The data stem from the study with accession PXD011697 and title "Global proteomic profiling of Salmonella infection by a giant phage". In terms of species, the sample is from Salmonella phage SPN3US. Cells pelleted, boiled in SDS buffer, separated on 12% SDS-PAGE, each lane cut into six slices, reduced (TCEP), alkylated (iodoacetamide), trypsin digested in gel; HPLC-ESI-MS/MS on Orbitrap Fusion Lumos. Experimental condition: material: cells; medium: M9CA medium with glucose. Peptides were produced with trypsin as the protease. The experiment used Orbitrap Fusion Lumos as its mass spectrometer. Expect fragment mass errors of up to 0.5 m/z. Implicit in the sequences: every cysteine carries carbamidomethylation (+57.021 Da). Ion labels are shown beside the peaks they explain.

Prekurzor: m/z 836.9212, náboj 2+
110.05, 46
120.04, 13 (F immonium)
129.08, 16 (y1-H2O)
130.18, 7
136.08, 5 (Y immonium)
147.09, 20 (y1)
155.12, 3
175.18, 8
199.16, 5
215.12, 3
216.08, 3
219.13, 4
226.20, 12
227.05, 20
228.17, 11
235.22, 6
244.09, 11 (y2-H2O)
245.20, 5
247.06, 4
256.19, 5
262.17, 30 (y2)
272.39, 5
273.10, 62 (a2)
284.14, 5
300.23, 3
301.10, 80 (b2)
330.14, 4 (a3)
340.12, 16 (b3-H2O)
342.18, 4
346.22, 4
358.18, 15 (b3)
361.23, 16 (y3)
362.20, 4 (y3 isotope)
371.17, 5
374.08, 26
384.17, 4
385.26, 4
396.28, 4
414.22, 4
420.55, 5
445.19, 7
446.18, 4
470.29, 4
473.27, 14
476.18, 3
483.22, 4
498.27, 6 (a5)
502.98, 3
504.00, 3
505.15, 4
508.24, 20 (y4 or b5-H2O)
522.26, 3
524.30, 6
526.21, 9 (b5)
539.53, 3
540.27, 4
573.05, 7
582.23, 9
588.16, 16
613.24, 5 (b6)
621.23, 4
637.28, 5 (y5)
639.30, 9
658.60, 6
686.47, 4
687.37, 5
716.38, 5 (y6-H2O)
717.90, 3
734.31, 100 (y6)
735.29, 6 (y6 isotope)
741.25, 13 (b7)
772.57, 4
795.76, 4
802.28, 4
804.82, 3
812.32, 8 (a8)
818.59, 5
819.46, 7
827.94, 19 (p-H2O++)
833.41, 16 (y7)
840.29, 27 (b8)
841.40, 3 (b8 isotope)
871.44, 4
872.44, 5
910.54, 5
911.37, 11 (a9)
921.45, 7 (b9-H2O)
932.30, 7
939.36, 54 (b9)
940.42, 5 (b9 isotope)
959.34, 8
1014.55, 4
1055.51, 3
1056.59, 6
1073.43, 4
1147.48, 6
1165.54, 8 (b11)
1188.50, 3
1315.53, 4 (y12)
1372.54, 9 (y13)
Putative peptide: HYGPASQVVPEFVDK, probability 99%
Molecular formula: C77H113N19O23 | Precursor error: +1.3 ppm | Bond coverage: 12 of 14 | Observed mass: 1671.828 Da | Stretches of unproven order: H1-Y2, P4-A5